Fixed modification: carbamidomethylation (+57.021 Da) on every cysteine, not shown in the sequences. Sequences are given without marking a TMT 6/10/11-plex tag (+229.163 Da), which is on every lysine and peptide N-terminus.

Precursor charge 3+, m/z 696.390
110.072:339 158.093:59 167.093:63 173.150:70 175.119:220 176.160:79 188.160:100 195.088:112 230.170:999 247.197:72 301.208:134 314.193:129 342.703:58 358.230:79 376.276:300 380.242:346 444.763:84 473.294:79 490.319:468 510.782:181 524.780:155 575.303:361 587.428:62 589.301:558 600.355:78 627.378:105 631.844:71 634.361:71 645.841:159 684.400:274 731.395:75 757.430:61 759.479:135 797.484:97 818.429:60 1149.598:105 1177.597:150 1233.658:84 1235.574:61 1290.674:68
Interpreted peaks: 376.276 = y1 +K | 490.319 = y2 +N | 627.378 = y3 +H | 314.193 = y3²⁺ | 684.400 = y4 +G | 342.703 = y4²⁺ | 797.484 = y5 +L | 587.428 = b1 +K | 759.479 = b3 +GD | 380.242 = b3²⁺ | 444.763 = b4²⁺ +E | 524.780 = b5²⁺ +C | 1177.597 = b6 +E | 589.301 = b6²⁺ | 1290.674 = b7 +L | 645.841 = b7²⁺ | 473.294 = y2-NH3 | 1149.598 = a6 | 167.093 = internal-GH-CO | 195.088 = internal-GH | 110.072 = H immonium | 230.170 = cleaved tag
First choice: KGDECELLGHNK
How sure: confident, 99%
Mods: only the fixed ones | Matched intensity: 72% | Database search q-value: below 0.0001 | Protein match: Elongation factor Tu, mitochondrial (Tufm, Q8BFR5) | Measured neutral mass: 2086.148 Da

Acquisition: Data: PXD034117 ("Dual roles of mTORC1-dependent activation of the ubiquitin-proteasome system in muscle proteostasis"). Organism of origin: Mus musculus. The sample: material: skeletal muscle. The peptides result from digestion with trypsin. Spectrometer: Q Exactive HF.